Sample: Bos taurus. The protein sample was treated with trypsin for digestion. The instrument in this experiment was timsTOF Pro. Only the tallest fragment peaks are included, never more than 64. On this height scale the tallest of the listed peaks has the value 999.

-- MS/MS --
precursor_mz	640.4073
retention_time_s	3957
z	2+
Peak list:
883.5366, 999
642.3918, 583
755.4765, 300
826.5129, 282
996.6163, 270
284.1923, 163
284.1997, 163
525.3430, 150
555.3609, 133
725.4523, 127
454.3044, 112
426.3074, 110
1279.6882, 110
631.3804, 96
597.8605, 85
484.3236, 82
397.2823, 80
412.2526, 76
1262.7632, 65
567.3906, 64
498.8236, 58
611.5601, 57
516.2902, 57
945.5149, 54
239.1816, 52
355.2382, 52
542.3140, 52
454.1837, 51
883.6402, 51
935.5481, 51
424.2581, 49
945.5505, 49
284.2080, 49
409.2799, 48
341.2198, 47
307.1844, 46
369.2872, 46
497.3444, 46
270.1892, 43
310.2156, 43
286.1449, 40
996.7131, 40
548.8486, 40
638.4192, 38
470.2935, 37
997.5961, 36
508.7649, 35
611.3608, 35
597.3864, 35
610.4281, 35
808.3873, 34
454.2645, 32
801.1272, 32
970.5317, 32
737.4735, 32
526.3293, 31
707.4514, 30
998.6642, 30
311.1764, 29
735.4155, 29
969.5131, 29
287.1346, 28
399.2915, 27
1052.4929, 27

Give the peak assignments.
y4	484.3236
y5 +A	555.3609
y6 +S	642.3918
y7 +L	755.4765
y8 +A	826.5129
y9 +G	883.5366
y10 +L	996.6163
b3 +ALV	284.1997
b4 +L	397.2823
b5 +G	454.3044
b6 +A	525.3430
b7 +L	638.4192
b8 +S	725.4523
y7-H2O	737.4735
b8-H2O	707.4514
a4	369.2872
a5	426.3074
a6	497.3444
a7	610.4281
int VLGA	341.2198

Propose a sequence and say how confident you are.
ALVLGALSAPLVR
Probability correct: 0.99

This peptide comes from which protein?
Antigen peptide transporter 2 (TAP2, E1BJS0), residues 95 to 107; it is shared, with other genes numbering 1.

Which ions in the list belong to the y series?
y4, y5, y6, y7, y8, y9 and y10.